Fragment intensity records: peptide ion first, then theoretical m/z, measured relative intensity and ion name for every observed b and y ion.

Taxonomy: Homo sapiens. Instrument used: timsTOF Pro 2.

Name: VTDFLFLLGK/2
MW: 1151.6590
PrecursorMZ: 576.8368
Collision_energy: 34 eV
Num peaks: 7
430.302 68 y4
576.303 75 b5
577.371 54 y5
690.455 39 y6
837.523 62 y7
952.550 100 y8
1053.598 17 y9

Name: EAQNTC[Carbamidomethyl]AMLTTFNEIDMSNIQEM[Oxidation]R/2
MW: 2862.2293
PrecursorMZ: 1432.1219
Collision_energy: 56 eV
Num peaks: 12
329.146 9 b3
544.236 24 b5
579.255 70 y4
775.304 69 b7
806.383 54 y6
893.415 51 y7
906.344 52 b8
1019.428 56 b9
1120.476 68 b10
1139.482 100 y9
1381.609 54 y11
1642.720 9 y13

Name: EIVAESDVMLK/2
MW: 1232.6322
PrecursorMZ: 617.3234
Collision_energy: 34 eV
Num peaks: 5
692.365 48 y6
821.407 100 y7
892.444 53 y8
974.450 46 b9
991.513 47 y9

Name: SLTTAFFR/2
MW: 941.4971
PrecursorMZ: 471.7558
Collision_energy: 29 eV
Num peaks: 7
322.187 11 y2
403.219 4 b4
469.256 8 y3
540.293 17 y4
641.341 29 y5
742.388 100 y6
855.472 3 y7

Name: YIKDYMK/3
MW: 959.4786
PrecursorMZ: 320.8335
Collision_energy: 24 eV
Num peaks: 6
278.153 38 y2
405.250 20 b3
441.217 39 y3
520.277 23 b4
556.244 32 y4
684.339 100 y5

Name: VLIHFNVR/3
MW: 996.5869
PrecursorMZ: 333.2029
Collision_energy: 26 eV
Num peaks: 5
336.682 100 y5++
388.230 92 y3
535.299 80 y4
672.358 54 y5
785.442 7 y6

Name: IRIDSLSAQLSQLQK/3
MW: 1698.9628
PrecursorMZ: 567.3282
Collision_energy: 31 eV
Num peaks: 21
275.171 47 y2
388.255 22 y3
393.229 26 b7++
428.748 47 b8++
492.777 37 b9++
498.303 21 b4
516.314 59 y4
549.319 29 b10++
558.325 28 y10++
585.336 14 b5
603.346 74 y5
698.420 100 b6
713.407 19 b13++
716.430 68 y6
785.452 62 b7
844.489 25 y7
856.489 49 b8
915.526 28 y8
984.547 25 b9
1002.558 14 y9
1184.663 14 b11

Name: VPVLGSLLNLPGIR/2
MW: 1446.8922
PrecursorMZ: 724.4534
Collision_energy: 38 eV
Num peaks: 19
197.128 27 b2
296.197 23 b3
409.281 22 b4
442.277 57 y4
466.302 19 b5
553.334 33 b6
555.361 37 y5
666.419 29 b7
669.404 33 y6
779.503 12 b8
782.488 30 y7
893.545 8 b9
895.572 19 y8
982.604 31 y9
1006.630 19 b10
1039.626 100 y10
1152.710 31 y11
1251.778 23 y12
1348.831 10 y13

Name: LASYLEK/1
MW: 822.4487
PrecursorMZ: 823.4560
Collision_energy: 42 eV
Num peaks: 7
272.160 89 b3
276.155 100 y2
389.239 31 y3
435.224 30 b4
548.308 69 b5
552.303 31 y4
677.350 36 b6

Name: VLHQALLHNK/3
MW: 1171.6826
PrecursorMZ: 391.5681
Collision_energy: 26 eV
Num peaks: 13
261.156 6 y2
350.219 53 b3
398.215 70 y3
412.243 85 y7++
480.772 32 y8++
511.299 52 y4
537.314 48 y9++
549.314 32 b5
624.383 30 y5
662.398 59 b6
695.420 35 y6
775.482 100 b7
823.478 32 y7

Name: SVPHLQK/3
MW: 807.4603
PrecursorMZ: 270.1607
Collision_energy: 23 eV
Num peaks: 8
263.161 90 y4++
275.171 50 y2
311.687 99 y5++
388.255 88 y3
525.314 100 y4
534.303 6 b5
622.367 54 y5
662.362 23 b6

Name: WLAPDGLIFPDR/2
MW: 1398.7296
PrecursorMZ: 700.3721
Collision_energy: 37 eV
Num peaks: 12
300.171 28 b2
371.208 79 b3
387.199 56 y3
534.267 28 y4
583.287 5 b5
647.351 84 y5
760.435 55 y6
817.457 21 y7
932.484 32 y8
1029.536 84 y9
1100.573 100 y10
1213.658 26 y11